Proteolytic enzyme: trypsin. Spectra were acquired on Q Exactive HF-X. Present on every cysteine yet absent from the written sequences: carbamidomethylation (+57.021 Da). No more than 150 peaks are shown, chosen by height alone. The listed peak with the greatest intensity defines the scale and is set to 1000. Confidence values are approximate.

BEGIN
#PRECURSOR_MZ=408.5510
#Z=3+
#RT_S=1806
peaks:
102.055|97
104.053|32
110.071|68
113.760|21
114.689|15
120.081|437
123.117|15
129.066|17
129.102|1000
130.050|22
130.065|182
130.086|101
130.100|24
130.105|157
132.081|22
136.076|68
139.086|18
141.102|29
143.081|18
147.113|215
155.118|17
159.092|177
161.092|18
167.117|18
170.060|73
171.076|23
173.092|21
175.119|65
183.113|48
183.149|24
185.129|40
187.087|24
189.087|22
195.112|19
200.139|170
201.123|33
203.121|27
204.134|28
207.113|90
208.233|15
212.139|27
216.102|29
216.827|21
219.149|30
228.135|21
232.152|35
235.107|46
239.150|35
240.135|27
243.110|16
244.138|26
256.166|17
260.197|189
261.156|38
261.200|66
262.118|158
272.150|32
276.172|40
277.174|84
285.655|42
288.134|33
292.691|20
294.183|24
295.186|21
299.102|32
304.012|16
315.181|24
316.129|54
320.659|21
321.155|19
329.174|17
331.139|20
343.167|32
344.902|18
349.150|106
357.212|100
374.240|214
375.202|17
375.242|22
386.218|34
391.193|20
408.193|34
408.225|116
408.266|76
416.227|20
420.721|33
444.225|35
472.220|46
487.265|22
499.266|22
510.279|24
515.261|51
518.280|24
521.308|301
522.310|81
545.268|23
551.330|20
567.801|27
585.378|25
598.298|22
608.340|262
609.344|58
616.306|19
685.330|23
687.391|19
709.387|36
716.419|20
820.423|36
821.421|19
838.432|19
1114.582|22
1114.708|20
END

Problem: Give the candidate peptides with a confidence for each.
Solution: {"AKWETSFNLK": 0.99}

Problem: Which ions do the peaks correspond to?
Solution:
| m/z | ion |
|---|---|
| 102.055 | imm(E) |
| 120.081 | imm(F) |
| 129.102 | y(1)-H2O |
| 130.086 | y(1)-NH3 |
| 147.113 | y(1) |
| 159.092 | imm(W) |
| 161.092 | int. TS-CO |
| 171.076 | int. TS-H2O |
| 183.113 | b(2)-NH3 |
| 189.087 | int. TS |
| 200.139 | b(2) |
| 207.113 | int. SF-CO |
| 228.135 | int. NL |
| 235.107 | int. SF |
| 260.197 | y(2) |
| 261.156 | y(4)++ |
| 261.200 | y(2) isotope |
| 262.118 | int. FN |
| 288.134 | int. WE-CO |
| 315.181 | int. KW |
| 316.129 | int. WE |
| 331.139 | int. SFN-H2O |
| 343.167 | b(6)-H2O++ |
| 349.150 | int. SFN |
| 357.212 | y(3)-NH3 |
| 374.240 | y(3) |
| 375.202 | int. FNL |
| 375.242 | y(3) isotope |
| 386.218 | b(3) |
| 444.225 | int. KWE |
| 487.265 | a(4) |
| 515.261 | b(4) |
| 521.308 | y(4) |
| 522.310 | y(4) isotope |
| 545.268 | int. KWET |
| 567.801 | y(9)-H2O++ |
| 598.298 | b(5)-H2O |
| 608.340 | y(5) |
| 609.344 | y(5) isotope |
| 616.306 | b(5) |
| 685.330 | b(6)-H2O |
| 709.387 | y(6) |
| 820.423 | y(7)-H2O |
| 821.421 | y(7)-H2O isotope |
| 838.432 | y(7) |

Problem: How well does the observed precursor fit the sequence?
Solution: Calculation gives m/z 408.5522, hence an error of -2.8 ppm.

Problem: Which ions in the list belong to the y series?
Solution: y1, y2, y3, y4, y5, y6 and y7.